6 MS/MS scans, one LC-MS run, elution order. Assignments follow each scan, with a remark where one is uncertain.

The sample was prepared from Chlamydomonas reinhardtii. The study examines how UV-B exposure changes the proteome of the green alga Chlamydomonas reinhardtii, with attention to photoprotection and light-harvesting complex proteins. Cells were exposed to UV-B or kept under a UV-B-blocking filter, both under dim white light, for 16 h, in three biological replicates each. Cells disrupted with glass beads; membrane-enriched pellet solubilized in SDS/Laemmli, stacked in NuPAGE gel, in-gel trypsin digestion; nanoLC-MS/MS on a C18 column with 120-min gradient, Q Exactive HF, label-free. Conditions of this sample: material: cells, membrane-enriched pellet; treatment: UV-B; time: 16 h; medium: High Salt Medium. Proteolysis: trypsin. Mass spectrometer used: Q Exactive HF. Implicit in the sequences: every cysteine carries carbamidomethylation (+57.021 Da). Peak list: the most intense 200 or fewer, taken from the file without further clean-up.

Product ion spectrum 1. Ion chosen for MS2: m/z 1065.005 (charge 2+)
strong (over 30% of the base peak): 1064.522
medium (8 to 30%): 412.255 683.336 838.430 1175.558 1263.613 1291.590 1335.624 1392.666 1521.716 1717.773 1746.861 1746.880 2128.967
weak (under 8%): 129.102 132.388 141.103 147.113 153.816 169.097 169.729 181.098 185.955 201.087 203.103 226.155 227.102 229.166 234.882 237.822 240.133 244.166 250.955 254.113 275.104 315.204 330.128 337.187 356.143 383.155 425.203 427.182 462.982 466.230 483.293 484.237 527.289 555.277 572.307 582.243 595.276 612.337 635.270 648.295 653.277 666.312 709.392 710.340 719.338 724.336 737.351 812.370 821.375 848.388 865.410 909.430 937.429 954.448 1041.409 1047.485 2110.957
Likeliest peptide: [-17.0265]-QAAEPKEEAQPEPEEAPAPK
Reliability: firm
Labelled peaks:
ion	m/z
y(1)-H2O	129.102
AP-CO internal	141.103
y(1)	147.113
AP internal	169.097
AE internal	201.087
y(2)-H2O	226.155
EP internal	227.102
APA internal	240.133
y(2)	244.166
b(3)	254.113
y(3)	315.204
EEA internal	330.128
APAP internal	337.187
EPE internal	356.143
b(4)	383.155
y(4)	412.255
PEEA internal	427.182
y(5)	483.293
PKEEA internal	555.277
PEPEE internal	582.243
PEEAPA internal	595.276
y(6)	612.337
PEPEEA internal	653.277
PKEEAQ internal	683.336
b(7)-H2O	719.338
b(7)	737.351
y(8)	838.430
b(8)-H2O	848.388
y(16)-NH3++	865.410
a(9)	909.430
b(9)	937.429
b(10)-H2O	1047.485
y(11)-NH3	1175.558
y(12)	1263.613
b(12)	1291.590
y(13)	1392.666
y(14)	1521.716
b(16)	1717.773
y(16)	1746.861

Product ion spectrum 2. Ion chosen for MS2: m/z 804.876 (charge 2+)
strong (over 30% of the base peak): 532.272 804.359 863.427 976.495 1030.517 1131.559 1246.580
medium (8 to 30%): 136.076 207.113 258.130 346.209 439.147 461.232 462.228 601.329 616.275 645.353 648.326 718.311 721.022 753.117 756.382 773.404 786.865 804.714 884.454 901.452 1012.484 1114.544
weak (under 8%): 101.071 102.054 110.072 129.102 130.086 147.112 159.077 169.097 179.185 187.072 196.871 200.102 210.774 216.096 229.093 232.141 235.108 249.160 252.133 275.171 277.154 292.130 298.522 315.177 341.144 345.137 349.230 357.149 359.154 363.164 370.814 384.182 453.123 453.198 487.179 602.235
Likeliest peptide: AYQDTEQQLADAQK
Reliability: firm
Labelled peaks:
ion	m/z
immonium Q	101.071
immonium E	102.054
y(1)-H2O	129.102
y(1)-NH3	130.086
immonium Y	136.076
y(1)	147.112
AD-CO internal	159.077
AD internal	187.072
AQ internal	200.102
a(2)	207.113
b(2)	235.108
y(2)	275.171
YQ internal	292.130
TEQ-H2O internal	341.144
QDT internal	345.137
y(3)	346.209
TEQ internal	359.154
b(3)	363.164
y(4)	461.232
y(5)	532.272
y(6)	645.353
y(7)-NH3	756.382
y(7)	773.404
y(8)-NH3	884.454
y(9)-H2O	1012.484
y(9)	1030.517
y(10)-NH3	1114.544
y(10)	1131.559
y(11)	1246.580

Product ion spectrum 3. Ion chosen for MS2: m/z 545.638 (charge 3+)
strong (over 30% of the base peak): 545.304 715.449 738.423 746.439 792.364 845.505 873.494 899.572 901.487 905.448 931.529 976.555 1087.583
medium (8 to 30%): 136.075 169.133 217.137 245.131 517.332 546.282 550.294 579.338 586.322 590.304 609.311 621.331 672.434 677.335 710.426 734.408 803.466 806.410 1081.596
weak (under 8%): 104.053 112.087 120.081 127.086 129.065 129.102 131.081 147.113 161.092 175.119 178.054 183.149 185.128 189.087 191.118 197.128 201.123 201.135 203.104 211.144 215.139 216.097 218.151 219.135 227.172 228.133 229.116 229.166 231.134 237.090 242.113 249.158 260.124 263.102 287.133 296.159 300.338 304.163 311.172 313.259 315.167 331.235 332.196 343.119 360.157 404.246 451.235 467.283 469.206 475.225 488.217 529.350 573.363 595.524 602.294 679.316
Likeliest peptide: AAARPVTAYIAFANAK
Reliability: good
Labelled peaks:
ion	m/z
immonium R-NH3	112.087
immonium F	120.081
y(1)-H2O	129.102
immonium Y	136.075
y(1)	147.113
y(2)-NH3	201.123
y(2)	218.151
y(6)++	311.172
y(3)-NH3	315.167
y(3)	332.196
y(5)	550.294
y(6)	621.331
a(8)	710.426
y(7)	734.408
b(8)	738.423
a(9)	873.494
b(9)	901.487

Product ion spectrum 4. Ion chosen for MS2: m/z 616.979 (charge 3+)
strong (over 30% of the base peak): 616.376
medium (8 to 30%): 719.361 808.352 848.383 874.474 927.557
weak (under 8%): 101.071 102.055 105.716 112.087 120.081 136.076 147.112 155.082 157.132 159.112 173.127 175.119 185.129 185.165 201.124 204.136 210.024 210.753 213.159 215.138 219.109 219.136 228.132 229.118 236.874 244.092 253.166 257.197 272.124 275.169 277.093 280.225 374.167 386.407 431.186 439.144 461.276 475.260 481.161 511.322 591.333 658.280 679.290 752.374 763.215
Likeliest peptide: LVPEFSQSLEEESVAGK
Reliability: good
Labelled peaks:
ion	m/z
immonium Q	101.071
immonium E	102.055
immonium F	120.081
y(1)	147.112
a(2)	185.165
y(2)	204.136
b(2)	213.159
VAG internal	228.132
y(3)	275.169
PEF internal	374.167
y(5)	461.276
y(7)	719.361
y(8)	848.383

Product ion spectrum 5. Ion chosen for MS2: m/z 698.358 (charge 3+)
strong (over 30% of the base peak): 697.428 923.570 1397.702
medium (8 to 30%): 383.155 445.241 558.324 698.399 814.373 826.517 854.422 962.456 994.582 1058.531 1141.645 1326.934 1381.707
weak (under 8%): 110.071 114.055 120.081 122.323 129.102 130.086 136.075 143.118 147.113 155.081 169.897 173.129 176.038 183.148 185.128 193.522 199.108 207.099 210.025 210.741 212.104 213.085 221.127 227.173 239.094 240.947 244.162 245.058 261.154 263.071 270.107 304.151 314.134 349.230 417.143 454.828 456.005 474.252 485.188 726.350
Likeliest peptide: LATSQPDLSMATGYVIPSNK
Reliability: tentative
Labelled peaks:
ion	m/z
y(1)-H2O	129.102
y(1)-NH3	130.086
immonium Y	136.075
y(1)	147.113
b(2)	185.128
y(2)	261.154
y(4)	445.241
y(5)	558.324

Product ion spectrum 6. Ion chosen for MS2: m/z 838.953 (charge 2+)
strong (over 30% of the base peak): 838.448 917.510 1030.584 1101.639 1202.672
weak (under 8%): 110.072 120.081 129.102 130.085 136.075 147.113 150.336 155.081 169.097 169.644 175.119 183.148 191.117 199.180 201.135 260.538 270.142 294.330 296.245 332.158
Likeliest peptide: AFQQTALQELVTATR
Reliability: good
Labelled peaks:
ion	m/z
immonium F	120.081
y(1)	175.119
a(2)	191.117
y(8)	917.510
y(9)	1030.584
y(10)	1101.639
y(11)	1202.672